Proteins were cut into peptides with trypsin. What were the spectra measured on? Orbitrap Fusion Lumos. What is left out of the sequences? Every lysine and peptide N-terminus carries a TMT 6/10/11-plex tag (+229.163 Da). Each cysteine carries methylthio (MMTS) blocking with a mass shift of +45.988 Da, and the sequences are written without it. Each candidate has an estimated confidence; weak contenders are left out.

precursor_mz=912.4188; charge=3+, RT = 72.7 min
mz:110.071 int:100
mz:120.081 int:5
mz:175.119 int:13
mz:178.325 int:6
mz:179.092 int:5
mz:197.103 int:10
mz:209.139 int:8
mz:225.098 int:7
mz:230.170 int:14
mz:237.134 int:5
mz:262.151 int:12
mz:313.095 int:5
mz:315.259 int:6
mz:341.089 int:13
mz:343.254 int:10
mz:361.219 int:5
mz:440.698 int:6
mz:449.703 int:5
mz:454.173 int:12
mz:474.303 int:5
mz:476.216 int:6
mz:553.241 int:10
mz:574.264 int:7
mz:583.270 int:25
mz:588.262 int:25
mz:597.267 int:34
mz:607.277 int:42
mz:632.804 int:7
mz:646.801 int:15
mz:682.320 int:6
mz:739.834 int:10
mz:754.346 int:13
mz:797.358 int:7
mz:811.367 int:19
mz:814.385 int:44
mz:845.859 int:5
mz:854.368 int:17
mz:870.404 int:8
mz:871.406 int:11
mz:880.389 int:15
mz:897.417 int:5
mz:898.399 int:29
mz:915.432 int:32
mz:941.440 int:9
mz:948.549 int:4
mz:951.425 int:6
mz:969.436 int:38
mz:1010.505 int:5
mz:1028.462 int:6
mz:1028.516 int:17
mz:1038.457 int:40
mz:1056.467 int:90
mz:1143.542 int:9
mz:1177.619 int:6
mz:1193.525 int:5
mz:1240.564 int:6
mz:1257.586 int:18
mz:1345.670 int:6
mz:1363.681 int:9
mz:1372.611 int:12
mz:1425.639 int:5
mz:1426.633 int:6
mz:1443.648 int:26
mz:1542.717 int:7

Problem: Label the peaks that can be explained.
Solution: 175.119 y_1+ +R, 262.151 y_2+ +S, 361.219 y_3+ +V, 474.303 y_4+ +L, 814.385 y_6+ +PY(ph), 915.432 y_7+ +T, 1028.516 y_8+ +I, 1143.542 y_9+ +D, 1257.586 y_10+ +N, 1372.611 y_11+ +D, 1443.648 y_12+ +A, 1542.717 y_13+ +V, 343.254 b_1+ +L, 607.277 b_3+ +CD, 754.346 b_4+ +F, 811.367 b_5+ +G, 898.399 b_6+ +S, 969.436 b_7+ +A, 1056.467 b_8+ +S, 1193.525 b_9+ +H, 597.267 b_9++, 646.801 b_10++ +V, 682.320 b_11++ +A, 739.834 b_12++ +D, 854.368 b_14++ +ND, 797.358 y_6-NH3+, 897.417 y_7-H2O+, 449.703 y_7-NH3++, 1010.505 y_8-H2O+, 1240.564 y_10-NH3+, 1425.639 y_12-H2O+, 1426.633 y_12-NH3+, 880.389 b_6-H2O+, 951.425 b_7-H2O+, 1038.457 b_8-H2O+, 588.262 b_9-H2O++, 845.859 b_14-NH3++, 315.259 a_1+, 870.404 a_6+, 941.440 a_7+, 197.103 internal SH-CO, 209.139 internal HV-CO, 225.098 internal SH, 237.134 internal HV, 313.095 internal PY(ph)-CO, 341.089 internal PY(ph), 454.173 internal PY(ph)L, 553.241 internal PY(ph)LV, 110.071 H immonium, 120.081 F immonium, 230.170 whole tag

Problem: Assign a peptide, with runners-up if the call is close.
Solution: {"LCDFGSASHVADNDITPY(ph)LVSR": "99%"}

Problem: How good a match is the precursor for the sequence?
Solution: By calculation the m/z is 912.4184, which means an error of +0.4 ppm.

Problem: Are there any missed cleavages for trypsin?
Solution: Zero.